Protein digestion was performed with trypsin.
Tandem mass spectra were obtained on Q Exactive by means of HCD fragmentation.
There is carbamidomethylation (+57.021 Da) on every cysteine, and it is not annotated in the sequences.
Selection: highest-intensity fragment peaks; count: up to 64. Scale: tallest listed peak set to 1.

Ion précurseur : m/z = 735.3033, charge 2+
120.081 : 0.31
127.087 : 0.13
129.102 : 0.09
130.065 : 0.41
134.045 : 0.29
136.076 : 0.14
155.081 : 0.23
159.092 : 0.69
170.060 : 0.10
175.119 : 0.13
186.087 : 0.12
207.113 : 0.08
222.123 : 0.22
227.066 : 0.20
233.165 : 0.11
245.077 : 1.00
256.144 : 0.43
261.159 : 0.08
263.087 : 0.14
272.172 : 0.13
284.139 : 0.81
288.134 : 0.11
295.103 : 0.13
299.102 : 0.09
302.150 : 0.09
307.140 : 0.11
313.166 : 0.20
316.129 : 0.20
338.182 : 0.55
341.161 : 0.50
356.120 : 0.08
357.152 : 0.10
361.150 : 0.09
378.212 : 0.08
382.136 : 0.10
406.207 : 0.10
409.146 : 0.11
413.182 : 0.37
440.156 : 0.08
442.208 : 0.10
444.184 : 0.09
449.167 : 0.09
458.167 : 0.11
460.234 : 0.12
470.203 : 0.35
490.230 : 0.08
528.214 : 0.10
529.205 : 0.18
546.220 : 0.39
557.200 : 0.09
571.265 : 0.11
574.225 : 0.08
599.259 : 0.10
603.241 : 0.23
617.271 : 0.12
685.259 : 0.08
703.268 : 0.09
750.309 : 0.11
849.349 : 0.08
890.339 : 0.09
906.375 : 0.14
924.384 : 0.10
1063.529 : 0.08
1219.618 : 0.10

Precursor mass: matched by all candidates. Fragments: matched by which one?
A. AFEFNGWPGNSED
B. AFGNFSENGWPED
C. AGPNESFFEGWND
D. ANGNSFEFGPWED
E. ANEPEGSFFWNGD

D. Looking at matched b and y ions, we get 2 for A, 5 for B, 1 for C, 10 for D and 2 for E.

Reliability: secure, 99%
Peaks accounted for:
y1 134.045
y2 263.087
y3 449.167
y4 546.220
y5 603.241
y6 750.309
b2 186.087
b4 357.152
b5 444.184
b9 924.384
y2-H2O 245.077
y4-H2O 528.214
b6-NH3 574.225
b7-NH3 703.268
b8-H2O 849.349
b9-H2O 906.375
int FGP 302.150
int GPW 341.161
int PWE 413.182
int GPWE 470.203
imm. F 120.081
imm. W 159.092